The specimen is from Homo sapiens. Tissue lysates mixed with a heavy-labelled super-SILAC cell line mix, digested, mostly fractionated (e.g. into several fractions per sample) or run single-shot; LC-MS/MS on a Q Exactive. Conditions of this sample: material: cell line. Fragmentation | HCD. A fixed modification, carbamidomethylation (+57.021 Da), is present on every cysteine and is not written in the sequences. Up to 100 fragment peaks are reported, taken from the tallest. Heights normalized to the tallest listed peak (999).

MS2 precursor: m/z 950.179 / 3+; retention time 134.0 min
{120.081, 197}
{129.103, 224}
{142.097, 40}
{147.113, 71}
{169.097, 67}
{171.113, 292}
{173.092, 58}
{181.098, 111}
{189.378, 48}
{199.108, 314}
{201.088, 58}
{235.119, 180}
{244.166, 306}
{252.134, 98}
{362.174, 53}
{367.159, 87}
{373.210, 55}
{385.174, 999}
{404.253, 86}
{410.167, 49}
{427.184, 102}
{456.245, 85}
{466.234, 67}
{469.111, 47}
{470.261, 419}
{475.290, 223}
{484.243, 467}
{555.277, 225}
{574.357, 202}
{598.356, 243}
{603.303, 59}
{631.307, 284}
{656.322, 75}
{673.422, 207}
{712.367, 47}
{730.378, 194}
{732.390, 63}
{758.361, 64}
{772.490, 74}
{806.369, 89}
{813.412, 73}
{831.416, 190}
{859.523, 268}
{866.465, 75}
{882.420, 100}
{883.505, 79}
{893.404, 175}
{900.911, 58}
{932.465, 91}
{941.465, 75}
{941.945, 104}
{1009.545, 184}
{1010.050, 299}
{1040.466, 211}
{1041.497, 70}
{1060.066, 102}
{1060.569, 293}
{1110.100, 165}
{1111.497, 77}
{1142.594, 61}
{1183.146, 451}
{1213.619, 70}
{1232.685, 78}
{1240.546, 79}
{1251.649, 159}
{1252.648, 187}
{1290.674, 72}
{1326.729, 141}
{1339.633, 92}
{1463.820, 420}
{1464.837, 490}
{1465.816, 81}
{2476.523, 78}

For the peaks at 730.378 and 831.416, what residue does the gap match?
The step is 101.038; threonine (T) has residue mass 101.048 and matches it.

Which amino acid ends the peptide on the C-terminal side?
Residue: lysine (K).

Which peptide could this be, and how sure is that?
PTADVFVTPAEEKPIEIQWVKPEPK - very strong

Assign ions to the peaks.
immonium F (120.08); y1-H2O (129.10); y1 (147.11); int(PA) (169.10); a2 (171.11); int(TA) (173.09); b2-H2O (181.10); b2 (199.11); int(AE) (201.09); y2 (244.17); b3-H2O (252.13); b4-H2O (367.16); y3 (373.21); b4 (385.17); int(PAEE) (427.18); a5 (456.25); b5-H2O (466.23); y4 (470.26); b5 (484.24); int(PAEEK) (555.28); y5 (598.36); b6 (631.31); b7-H2O (712.37); b7 (730.38); b8-H2O (813.41); b8 (831.42); y7-NH3 (866.47); y7 (883.51); y17^2 (1009.55); y17^2 13C (1010.05); y18^2 (1060.07); y20^2 (1183.15); y21^2 (1232.69); y12 (1463.82)